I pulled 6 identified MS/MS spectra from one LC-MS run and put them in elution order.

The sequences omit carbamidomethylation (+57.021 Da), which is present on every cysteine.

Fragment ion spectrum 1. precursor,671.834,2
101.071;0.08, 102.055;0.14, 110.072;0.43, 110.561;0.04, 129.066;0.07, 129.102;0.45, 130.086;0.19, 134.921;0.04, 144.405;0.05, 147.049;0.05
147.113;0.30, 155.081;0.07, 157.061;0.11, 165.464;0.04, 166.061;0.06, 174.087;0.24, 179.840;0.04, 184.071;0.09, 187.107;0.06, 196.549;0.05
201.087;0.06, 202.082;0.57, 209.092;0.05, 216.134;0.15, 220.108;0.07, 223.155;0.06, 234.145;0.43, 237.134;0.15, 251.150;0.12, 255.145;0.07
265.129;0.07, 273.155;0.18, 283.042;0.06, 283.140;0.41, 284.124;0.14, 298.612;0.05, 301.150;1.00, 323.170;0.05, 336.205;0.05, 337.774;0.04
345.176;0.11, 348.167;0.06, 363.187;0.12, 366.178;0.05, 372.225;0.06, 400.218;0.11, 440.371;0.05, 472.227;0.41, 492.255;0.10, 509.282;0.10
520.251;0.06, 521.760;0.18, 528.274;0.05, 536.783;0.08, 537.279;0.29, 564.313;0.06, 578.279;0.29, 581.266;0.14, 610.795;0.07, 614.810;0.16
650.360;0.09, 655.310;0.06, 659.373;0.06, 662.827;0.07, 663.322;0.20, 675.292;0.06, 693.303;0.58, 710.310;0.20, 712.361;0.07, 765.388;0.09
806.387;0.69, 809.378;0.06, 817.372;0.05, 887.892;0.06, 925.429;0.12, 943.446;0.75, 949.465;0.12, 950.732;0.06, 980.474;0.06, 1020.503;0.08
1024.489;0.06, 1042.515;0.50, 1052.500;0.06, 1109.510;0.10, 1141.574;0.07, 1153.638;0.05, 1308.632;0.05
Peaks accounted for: 147.113 y1 +K; 234.145 y2 +S; 363.187 y3 +E; 578.279 y5 +SQ; 693.303 y6 +D; 806.387 y7 +L; 943.446 y8 +H; 472.227 y8++; 1042.515 y9 +V; 521.760 y9++; 1141.574 y10 +V; 614.810 y11++ +S; 202.082 b2 +NS; 301.150 b3 +V; 400.218 b4 +V; 537.279 b5 +H; 650.360 b6 +L; 765.388 b7 +D; 980.474 b9 +SQ; 1109.510 b10 +E; 129.102 y1-H2O; 130.086 y1-NH3; 216.134 y2-H2O; 345.176 y3-H2O; 675.292 y6-H2O; 925.429 y8-H2O; 184.071 b2-H2O; 283.140 b3-H2O; 284.124 b3-NH3; 520.251 b5-NH3; 174.087 a2; 273.155 a3; 372.225 a4; 509.282 a5; 662.827 prec-H2O++; 663.322 prec-NH3++; 187.107 internal SV; 223.155 internal HL-CO; 237.134 internal VH; 251.150 internal HL; 336.205 internal VVH; 366.178 internal HLD; 101.071 Q immonium; 102.055 E immonium; 110.072 H immonium
Interpretation: NSVVHLDSQESK (very high)
Modifications: none
Explained intensity: 79%
Order not shown by the fragments: S8-Q9

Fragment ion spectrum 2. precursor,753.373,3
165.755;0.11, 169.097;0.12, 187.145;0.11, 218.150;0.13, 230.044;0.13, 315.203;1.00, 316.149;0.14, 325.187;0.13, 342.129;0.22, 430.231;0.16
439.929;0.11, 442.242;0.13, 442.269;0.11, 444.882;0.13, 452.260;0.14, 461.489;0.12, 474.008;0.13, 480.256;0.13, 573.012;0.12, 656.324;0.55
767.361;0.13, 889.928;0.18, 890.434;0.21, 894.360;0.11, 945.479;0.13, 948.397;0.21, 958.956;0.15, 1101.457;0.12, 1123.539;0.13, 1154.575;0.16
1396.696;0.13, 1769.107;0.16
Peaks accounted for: 218.150 y2 +AK; 315.203 y3 +P; 430.231 y4 +D; 656.324 y6 +PE; 889.928 y16++; 480.256 b4; 767.361 y7-NH3; 325.187 b3-H2O; 187.145 a2; 452.260 a4; 169.097 internal PA; 342.129 internal PED; 890.434 y16++ isotope
Interpretation: LTQHPRPDVETAEQPEDPAK (high)
Modifications: none
Explained intensity: 56%
Order not shown by the fragments: L1-H4, P5-Q14, P15-E16, A19-K20

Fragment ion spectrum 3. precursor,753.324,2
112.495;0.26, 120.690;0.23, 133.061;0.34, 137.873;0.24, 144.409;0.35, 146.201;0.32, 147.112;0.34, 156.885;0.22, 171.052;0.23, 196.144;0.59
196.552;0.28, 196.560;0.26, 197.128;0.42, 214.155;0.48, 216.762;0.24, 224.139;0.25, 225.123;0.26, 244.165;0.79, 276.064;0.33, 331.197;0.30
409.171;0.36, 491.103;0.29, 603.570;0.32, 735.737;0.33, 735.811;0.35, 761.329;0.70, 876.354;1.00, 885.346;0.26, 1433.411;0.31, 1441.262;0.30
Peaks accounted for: 147.112 y1 +K; 244.165 y2 +P; 331.197 y3 +S; 761.329 y7; 876.354 y8 +D; 224.139 b2-H2O; 225.123 b2-NH3; 214.155 a2
Interpretation: QIDCLDGEDESPK (high)
Modifications: only the fixed ones
Explained intensity: 38%
Order not shown by the fragments: Q1-L5, G7-E10

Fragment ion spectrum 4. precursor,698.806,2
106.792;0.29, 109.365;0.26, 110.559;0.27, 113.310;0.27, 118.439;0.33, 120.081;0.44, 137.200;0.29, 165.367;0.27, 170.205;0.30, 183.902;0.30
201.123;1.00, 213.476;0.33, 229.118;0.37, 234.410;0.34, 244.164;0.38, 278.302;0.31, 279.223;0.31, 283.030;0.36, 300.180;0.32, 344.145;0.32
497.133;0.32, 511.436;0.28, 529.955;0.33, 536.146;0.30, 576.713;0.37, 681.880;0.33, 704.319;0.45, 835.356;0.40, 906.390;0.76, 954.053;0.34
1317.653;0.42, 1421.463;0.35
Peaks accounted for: 704.319 y6; 906.390 y8 +AM; 229.118 b2 +DI; 344.145 b3 +D; 835.356 b8; 201.123 a2; 120.081 F immonium
Interpretation: DIDFAMAAEEER (high)
Modifications: none
Explained intensity: 32%
Order not shown by the fragments: D1-I2, A5-M6, E9-R12

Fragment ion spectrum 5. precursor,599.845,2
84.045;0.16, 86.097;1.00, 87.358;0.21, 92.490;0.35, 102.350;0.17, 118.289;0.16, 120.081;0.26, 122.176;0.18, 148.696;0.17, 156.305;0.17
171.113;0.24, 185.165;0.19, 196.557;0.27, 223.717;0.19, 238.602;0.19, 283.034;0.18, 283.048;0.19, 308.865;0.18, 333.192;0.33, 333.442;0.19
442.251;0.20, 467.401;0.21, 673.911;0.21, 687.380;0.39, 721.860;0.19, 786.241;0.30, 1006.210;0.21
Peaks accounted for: 333.192 y2 +WK; 687.380 y6; 171.113 b2 +LG; 84.045 E-H2O immonium; 86.097 L/I immonium
Interpretation: LGEIVSPGLWK (high)
Modifications: none
Explained intensity: 32%
Order not shown by the fragments: L1-G2, E3-V5, S6-L9, W10-K11

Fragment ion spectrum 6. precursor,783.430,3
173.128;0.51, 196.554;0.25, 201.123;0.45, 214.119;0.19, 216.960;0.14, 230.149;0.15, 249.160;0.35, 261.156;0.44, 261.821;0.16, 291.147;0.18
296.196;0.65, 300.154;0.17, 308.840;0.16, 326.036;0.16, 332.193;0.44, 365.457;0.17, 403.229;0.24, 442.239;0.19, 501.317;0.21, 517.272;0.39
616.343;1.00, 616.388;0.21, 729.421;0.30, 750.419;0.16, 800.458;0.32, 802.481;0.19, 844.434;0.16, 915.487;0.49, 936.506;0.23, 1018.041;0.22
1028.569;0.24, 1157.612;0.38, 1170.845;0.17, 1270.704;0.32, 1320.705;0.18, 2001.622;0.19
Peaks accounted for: 261.156 y2 +NK; 332.193 y3 +A; 403.229 y4 +A; 517.272 y5 +N; 616.343 y6 +V; 729.421 y7 +I; 800.458 y8 +A; 915.487 y9 +D; 1028.569 y10 +I; 1157.612 y11 +E; 1270.704 y12 +L; 750.419 y14++ +TK; 936.506 y18++; 1018.041 y19++ +Y; 201.123 b2 +IS; 1320.705 b12; 296.196 b3-H2O; 173.128 a2; 214.119 internal VN; 230.149 internal TK; 300.154 internal IDA
Interpretation: ISLYSGDITKLEIDAIVNAANK (very high)
Modifications: none
Explained intensity: 72%
Order not shown by the fragments: I1-S2, S5-I8, T9-K10, N21-K22

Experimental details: The sample was prepared from Sparus aurata. Conditions of this sample: material: liver; trial: overcrowding; time: 54 days. Proteins were digested with trypsin. Source instrument: Q Exactive.